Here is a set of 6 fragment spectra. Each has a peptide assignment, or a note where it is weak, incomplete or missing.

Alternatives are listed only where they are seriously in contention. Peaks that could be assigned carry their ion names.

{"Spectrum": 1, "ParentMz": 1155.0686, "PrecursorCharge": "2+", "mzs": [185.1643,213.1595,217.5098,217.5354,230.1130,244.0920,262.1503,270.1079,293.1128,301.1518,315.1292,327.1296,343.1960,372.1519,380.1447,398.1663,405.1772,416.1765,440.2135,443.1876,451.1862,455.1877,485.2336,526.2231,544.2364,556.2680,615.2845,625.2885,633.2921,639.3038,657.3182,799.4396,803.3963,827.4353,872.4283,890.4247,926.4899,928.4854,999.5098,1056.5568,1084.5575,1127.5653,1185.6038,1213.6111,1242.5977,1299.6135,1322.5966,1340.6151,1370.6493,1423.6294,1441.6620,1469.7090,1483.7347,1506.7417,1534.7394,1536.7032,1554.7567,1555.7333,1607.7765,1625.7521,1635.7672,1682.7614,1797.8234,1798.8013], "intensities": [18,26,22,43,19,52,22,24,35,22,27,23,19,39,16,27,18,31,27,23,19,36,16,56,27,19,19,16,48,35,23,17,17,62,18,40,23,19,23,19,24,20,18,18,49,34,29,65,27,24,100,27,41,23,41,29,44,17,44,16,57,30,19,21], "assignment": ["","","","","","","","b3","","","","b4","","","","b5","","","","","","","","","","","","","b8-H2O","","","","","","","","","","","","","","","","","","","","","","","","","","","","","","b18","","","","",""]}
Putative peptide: GDPGAPGVDSSIEGPTGLKGERGR
ID confidence: weak, 60%

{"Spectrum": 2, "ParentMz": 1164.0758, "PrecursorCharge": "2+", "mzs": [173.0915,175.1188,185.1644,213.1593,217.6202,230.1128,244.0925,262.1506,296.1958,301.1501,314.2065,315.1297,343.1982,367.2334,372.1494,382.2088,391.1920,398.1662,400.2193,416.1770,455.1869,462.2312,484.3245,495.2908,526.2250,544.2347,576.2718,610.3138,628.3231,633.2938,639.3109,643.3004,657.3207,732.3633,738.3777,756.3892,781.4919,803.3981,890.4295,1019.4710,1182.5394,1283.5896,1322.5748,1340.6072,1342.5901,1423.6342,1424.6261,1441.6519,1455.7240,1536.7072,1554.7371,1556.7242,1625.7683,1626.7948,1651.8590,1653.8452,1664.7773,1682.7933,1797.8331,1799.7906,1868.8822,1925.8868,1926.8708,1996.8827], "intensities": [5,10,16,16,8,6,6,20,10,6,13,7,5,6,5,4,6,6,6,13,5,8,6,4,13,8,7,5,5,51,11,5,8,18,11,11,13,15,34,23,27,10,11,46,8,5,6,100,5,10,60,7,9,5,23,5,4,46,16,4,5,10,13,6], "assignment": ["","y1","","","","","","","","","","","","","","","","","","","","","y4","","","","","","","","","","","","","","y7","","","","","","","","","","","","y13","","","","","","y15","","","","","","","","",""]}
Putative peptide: SGTAETEPVEQDSSQPSLPLVR
ID confidence: weak, 60%

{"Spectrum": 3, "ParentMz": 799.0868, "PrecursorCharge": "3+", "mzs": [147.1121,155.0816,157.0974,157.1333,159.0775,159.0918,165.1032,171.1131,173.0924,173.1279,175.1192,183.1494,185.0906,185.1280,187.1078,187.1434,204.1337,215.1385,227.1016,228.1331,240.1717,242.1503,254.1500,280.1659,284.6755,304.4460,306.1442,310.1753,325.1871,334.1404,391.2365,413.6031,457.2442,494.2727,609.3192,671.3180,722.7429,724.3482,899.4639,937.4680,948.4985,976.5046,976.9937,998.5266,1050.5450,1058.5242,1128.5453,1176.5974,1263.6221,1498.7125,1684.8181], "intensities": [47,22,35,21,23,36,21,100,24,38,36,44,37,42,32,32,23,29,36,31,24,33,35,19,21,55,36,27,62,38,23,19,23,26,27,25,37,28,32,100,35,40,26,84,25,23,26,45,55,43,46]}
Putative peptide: unidentified

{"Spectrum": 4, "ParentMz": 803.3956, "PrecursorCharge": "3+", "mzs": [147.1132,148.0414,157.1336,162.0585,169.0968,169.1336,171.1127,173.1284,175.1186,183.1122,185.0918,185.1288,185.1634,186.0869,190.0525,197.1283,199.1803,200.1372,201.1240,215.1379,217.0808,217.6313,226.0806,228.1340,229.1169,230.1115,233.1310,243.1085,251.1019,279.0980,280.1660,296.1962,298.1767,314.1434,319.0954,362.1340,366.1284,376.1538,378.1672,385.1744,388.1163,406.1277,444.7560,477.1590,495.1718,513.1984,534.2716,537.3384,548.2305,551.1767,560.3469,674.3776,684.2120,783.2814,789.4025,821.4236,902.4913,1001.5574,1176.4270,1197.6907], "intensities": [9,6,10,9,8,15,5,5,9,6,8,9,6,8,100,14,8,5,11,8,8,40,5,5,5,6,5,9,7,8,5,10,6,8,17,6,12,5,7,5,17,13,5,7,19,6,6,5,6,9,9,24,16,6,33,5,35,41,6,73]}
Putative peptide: no confident match

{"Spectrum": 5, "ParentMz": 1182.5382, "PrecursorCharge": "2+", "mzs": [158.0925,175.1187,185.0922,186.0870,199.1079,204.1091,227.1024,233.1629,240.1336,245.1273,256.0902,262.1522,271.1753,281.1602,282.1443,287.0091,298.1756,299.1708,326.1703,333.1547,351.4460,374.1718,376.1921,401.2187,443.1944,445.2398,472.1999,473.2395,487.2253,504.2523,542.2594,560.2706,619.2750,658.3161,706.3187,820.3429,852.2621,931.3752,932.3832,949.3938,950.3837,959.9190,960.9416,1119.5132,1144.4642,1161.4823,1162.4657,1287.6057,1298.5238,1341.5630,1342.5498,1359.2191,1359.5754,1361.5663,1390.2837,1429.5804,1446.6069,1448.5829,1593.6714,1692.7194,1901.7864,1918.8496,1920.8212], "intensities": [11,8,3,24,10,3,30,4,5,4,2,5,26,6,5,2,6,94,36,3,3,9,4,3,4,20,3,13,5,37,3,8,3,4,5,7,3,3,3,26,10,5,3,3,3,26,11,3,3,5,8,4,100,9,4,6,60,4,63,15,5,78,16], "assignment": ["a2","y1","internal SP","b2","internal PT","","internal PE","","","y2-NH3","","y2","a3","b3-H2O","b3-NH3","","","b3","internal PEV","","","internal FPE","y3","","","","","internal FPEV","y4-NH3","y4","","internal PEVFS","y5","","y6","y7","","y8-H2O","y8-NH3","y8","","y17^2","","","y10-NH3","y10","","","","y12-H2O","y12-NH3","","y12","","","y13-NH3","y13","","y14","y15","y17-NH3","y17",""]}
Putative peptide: NALFPEVFSPTPDENSDQNSR
ID confidence: very strong, 99%

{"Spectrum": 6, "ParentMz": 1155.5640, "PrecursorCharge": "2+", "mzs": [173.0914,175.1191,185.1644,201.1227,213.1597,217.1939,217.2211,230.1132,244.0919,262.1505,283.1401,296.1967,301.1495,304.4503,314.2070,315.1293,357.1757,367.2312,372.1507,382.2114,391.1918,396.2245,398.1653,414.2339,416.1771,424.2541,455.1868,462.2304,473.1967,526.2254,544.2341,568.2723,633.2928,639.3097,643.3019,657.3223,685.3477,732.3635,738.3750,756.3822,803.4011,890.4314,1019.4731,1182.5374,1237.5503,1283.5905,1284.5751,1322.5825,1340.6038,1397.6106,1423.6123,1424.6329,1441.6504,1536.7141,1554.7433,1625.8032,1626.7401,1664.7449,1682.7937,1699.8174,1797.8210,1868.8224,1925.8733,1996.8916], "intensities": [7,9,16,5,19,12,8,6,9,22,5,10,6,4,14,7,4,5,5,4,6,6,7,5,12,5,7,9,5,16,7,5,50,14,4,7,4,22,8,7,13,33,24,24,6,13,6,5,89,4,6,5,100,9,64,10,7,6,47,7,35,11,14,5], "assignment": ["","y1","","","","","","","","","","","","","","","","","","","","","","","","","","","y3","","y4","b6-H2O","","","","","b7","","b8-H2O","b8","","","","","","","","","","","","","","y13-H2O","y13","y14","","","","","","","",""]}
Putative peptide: LQEASGVADALQARLDQAC[+58.0055]HR
ID confidence: strong, 90%

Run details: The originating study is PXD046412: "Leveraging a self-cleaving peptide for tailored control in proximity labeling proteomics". The sample material stems from Homo sapiens. The study tests a T2A self-cleaving peptide and a non-cleavable mutant as matched controls for TurboID proximity labeling, so that the protein of interest is present in both experimental and control setups. It is applied to find interactors of the glucocorticoid receptor and the SARS-CoV-2 nucleocapsid and NSP7 proteins in doxycycline-inducible human cells. For digestion, trypsin was used. The spectra were recorded on Q Exactive HF. Fragment peaks have been charge-reduced to 1+ wherever their charge could be determined.